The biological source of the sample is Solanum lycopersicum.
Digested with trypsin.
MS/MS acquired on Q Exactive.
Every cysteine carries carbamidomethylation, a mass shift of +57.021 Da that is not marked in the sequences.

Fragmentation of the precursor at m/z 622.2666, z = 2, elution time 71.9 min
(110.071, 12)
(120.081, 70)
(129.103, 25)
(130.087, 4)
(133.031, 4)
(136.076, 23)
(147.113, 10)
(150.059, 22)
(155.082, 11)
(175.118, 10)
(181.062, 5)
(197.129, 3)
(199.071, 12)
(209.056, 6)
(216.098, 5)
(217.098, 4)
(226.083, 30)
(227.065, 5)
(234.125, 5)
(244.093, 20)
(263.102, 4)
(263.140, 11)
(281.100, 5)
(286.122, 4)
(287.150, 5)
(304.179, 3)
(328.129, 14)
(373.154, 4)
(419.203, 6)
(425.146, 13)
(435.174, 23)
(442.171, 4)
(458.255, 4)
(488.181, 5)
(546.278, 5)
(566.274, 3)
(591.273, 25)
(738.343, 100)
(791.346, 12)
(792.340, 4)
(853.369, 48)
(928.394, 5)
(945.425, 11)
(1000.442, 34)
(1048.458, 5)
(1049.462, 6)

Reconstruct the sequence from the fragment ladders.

From precursor m/z 622.2666 and charge 2+, the neutral mass comes to 1242.519 Da.

The y series goes from the C-terminus, and its starting value is water plus a proton (19.018):
y1 150.059: +131.041 = M
y2 281.100: +131.041 = M
y4 435.174: +154.074 = a gap (could be G + P, in either order)
y5 591.273: +156.099 = R
y6 738.343: +147.070 = F
y7 853.369: +115.026 = D
y8 1000.442: +147.073 = F
Difference between MH+ and the last y ion: 243.08 = a gap (could be D + Q, or E + N, or G + W, in either order)

So far the sequence reads <243.08>FDFR<154.074>MM, with masses in place of the unread parts.

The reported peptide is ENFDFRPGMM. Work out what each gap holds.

EN accounts for the 243.08 gap (calc. 243.086).
PG accounts for the 154.074 gap (calc. 154.074).
Whole peptide: calculated 1242.516 Da, measured 1242.519.

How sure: very high, 99%
Fragment matches: y1 (150.059); y2 (281.100); y4 (435.174); y5 (591.273); y6 (738.343); y7 (853.369); y8 (1000.442); b2 (244.093); b2-H2O (226.083); b2-NH3 (227.065); b3-H2O (373.154); b4-H2O (488.181); b6-H2O (791.346); b6-NH3 (792.340); b8-H2O (945.425); a2 (216.098); int PG (155.082); int FD (263.102); int PGM (286.122); int FR (304.179); int DFR (419.203); int FRPG (458.255); int FDFR (566.274); F immonium (120.081)